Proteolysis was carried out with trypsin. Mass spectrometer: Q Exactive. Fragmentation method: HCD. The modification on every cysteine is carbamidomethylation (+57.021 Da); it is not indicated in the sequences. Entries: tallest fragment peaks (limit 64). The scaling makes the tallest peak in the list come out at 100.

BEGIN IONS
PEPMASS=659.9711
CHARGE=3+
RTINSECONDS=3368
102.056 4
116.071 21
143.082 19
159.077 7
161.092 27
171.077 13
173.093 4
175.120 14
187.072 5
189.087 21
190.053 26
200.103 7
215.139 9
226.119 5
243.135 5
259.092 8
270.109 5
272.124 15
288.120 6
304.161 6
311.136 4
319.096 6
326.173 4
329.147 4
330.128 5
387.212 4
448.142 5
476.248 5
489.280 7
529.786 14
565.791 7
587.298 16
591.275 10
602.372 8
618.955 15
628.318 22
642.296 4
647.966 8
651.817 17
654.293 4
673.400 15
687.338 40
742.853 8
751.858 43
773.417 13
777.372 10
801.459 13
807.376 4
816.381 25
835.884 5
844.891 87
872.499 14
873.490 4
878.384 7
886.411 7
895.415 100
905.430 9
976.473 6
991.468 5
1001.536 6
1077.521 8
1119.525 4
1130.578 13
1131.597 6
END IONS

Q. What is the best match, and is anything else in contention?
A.
- STTGEEAEDREPSLTAER, 0.99

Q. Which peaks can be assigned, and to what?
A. immonium E at 102.056, int TG at 159.077, a2 at 161.092, b2-H2O at 171.077, int TA at 173.093, y1 at 175.120, int GE at 187.072, b2 at 189.087, int LT at 215.139, int EE at 259.092, int TGE-H2O at 270.109, b3-H2O at 272.124, int TGE at 288.120, y2 at 304.161, b4-H2O at 329.147, int EEA at 330.128, y7^2 at 387.212, y4 at 476.248, y9^2 at 529.786, y10^2 at 587.298, y11^2 at 651.817, precursor-NH3^3 at 654.293, y12^2 at 687.338, y13-H2O^2 at 742.853, y13^2 at 751.858, y7 at 773.417, y14-H2O^2 at 807.376, y14^2 at 816.381, y15-H2O^2 at 835.884, y15^2 at 844.891, y16-H2O^2 at 886.411, y16^2 at 895.415

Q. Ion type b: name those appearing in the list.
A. b2.

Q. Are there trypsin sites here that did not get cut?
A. The count is 1, after R10.

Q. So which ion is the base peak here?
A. The peak at m/z 895.415 belongs to y16^2, i.e. the last 16 residues (TGEEAEDREPSLTAER), charge 2+.

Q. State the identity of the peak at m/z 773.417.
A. Assignment for m/z 773.417: y7, i.e. the last 7 residues (PSLTAER), charge 1+.